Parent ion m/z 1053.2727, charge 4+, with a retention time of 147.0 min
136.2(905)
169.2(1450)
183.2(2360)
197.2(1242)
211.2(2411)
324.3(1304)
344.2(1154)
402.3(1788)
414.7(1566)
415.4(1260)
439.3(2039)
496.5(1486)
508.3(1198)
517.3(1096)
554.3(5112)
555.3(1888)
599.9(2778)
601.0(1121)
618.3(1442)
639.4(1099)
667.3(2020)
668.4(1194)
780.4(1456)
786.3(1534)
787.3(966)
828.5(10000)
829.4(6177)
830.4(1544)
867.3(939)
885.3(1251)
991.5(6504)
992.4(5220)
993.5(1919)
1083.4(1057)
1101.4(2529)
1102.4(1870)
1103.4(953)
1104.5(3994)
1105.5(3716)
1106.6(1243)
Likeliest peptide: M[+15.9949]GSDTYDVTDPVIPILDDILTEAADTTNIIYPLTDVQR
Conf.: 90%
Runners-up: nothing close
Monoisotopic mass: 4209.0563 Da; Error: +1.3 ppm; Matched intensity: 60%; Bond coverage: 11 of 37; Protein match: Putative virion structural protein 9 (SPN3US_0082, G5DEH5); Taxon: Salmonella phage; Precursor neutral mass: 4209.062 Da; Order not fixed by the main ion series: M1-T5, Y6-D7, T9-D10, V12-I29, P32-L33, V36-R38
Ions assigned: immonium Y = 136.2, y3 = 402.3, y7^2 = 414.7, y8^2 = 496.5, b5 = 508.3, y4 = 517.3, b11^2 = 599.9, y5 = 618.3, b7 = 786.3, b7 13C = 787.3, y7 = 828.5, y7 13C = 829.4, b8-H2O = 867.3, b8 = 885.3, y8 = 991.5, y8 13C = 992.4, b10-H2O = 1083.4, b10 = 1101.4, b10 13C = 1102.4, y9 = 1104.5

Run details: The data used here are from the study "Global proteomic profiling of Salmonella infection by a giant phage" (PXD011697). Organism of origin: Salmonella phage SPN3US. Sample conditions: material: cells; medium: M9CA medium with glucose. Cleaved with trypsin. Spectra were acquired on Orbitrap Fusion Lumos. The fragment scans are low resolution (about ±0.5 m/z).